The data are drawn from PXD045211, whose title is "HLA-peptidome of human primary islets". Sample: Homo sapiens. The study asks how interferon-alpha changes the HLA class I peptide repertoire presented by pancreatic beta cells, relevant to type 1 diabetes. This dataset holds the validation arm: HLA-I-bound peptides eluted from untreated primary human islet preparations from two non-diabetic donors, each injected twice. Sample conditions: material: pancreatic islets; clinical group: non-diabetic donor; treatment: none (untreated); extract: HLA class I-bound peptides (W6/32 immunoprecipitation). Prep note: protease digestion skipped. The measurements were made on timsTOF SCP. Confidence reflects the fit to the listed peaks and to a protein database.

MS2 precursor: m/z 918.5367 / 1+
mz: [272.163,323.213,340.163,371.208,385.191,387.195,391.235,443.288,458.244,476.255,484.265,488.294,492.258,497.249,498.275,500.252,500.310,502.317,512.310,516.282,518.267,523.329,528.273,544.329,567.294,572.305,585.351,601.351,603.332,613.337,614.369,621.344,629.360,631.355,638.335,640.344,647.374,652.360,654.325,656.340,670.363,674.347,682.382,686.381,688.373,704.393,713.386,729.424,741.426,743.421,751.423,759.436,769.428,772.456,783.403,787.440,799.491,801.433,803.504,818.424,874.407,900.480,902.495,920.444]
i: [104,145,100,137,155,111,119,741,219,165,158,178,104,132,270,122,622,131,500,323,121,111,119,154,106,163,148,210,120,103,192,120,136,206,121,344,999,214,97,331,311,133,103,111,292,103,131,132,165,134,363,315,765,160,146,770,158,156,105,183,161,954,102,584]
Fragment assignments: y4 = 443.288 | y5 +G = 500.310 | y6 +F = 647.374 | b3 +ATV = 272.163 | b5 +FG = 476.255 | b7 +PT = 674.347 | b8 +L = 787.440 | y6-H2O = 629.360 | b5-H2O = 458.244 | b7-H2O = 656.340 | b8-H2O = 769.428 | a8 = 759.436
First choice: ATVFGPTLL 98%
Mods: none; Calculated monoisotopic mass: 917.5222 Da; Error: +7.8 ppm; Explained intensity: 35%; Observed mass: 917.529 Da; Residues whose order the peaks leave open: A1-V3, P6-T7